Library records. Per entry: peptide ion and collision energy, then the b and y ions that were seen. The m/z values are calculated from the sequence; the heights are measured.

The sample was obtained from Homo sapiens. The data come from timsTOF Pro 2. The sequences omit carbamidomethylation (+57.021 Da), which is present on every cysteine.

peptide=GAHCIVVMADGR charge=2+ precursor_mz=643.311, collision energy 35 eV
426.155 [87] b4
539.240 [41] b5
549.245 [100] y5
648.313 [53] y6
747.382 [66] y7
860.466 [63] y8
1020.497 [56] y9

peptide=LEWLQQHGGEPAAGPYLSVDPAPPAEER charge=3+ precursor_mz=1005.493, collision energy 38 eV
429.213 [38] b3
433.204 [37] y3
433.722 [42] y8++
491.235 [26] y9++
542.297 [29] b4
584.286 [47] y11++
589.783 [46] b10++
601.294 [38] y5
638.309 [27] b11++
670.356 [33] b5
698.347 [78] y6
737.857 [26] b14++
769.384 [3] y7
770.886 [39] y14++
786.384 [37] b15++
798.414 [16] b6
799.396 [52] y15++
834.915 [46] y16++
866.437 [58] y8
867.915 [82] b16++
870.434 [24] y17++
918.960 [13] y18++
924.457 [95] b17++
935.473 [20] b7
967.973 [73] b18++
981.464 [100] y9
983.481 [21] y19++
1011.992 [15] y20++
1017.508 [46] b19++
1040.503 [32] y21++
1075.021 [52] b20++
1080.532 [38] y10
1109.032 [20] y22++
1123.547 [30] b21++
1159.066 [29] b22++
1167.564 [21] y11
1178.559 [20] b10
1275.612 [26] b11
1280.648 [24] y12
1417.686 [23] b13

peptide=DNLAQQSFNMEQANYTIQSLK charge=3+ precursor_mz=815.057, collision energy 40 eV
343.161 [30] b3
347.229 [17] y3
414.198 [50] b4
475.287 [39] y4
542.257 [34] b5
588.372 [47] y5
670.315 [33] b6
689.419 [100] y6
757.348 [28] b7
852.483 [21] y7
887.427 [17] y15++
904.416 [35] b8
966.525 [41] y8
1018.459 [19] b9
1037.563 [29] y9
1149.499 [17] b10
1165.621 [28] y10
1294.664 [21] y11

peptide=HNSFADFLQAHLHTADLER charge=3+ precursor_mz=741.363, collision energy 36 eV
252.109 [60] b2
417.246 [31] y3
532.273 [38] y4
645.831 [53] y11++
672.274 [34] b6
691.336 [78] b12++
704.357 [28] y6
819.342 [51] b7
833.421 [100] y14++
841.416 [54] y7
903.421 [37] b16++
942.474 [62] y16++
954.500 [17] y8
985.990 [40] y17++
1024.485 [82] b18++
1043.011 [36] y18++
1091.559 [29] y9

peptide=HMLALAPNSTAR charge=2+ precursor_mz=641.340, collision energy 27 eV
382.191 [68] b3
453.228 [100] b4
829.453 [72] y8
900.490 [61] y9
1013.574 [46] y10
1036.524 [41] b10

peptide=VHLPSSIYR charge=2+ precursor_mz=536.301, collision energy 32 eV
237.135 [39] b2
350.219 [35] b3
538.298 [27] y4
625.330 [34] y5
722.383 [100] y6
835.467 [53] y7

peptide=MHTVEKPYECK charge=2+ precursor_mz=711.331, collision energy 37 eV
307.143 [78] y2
436.186 [38] y3
598.265 [72] b5
696.302 [39] y5
726.360 [100] b6
953.440 [59] y7
1052.508 [30] y8
1153.556 [33] y9

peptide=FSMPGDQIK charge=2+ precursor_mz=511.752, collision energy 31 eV
503.282 [27] y4
560.304 [41] y5
657.357 [100] y6
788.397 [40] y7
875.429 [28] y8

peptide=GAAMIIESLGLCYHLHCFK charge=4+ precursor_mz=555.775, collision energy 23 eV
331.143 [47] b4
444.228 [32] b5
454.212 [40] y3
557.312 [41] b6
639.300 [56] y9++
667.810 [100] y10++
686.354 [35] b7
724.352 [68] y11++
767.868 [84] y12++
773.386 [40] b8
832.390 [40] y13++
888.932 [45] y14++
945.474 [40] y15++

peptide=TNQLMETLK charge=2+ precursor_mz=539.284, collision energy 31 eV
344.156 [31] b3
361.245 [100] y3
490.287 [48] y4
621.328 [67] y5
734.412 [87] y6
862.470 [47] y7
976.513 [77] y8

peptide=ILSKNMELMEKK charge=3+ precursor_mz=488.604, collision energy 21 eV
227.175 [43] b2
314.207 [25] b3
575.802 [75] y9++
619.318 [100] y10++
675.860 [45] y11++
687.386 [63] b6
1150.596 [40] y9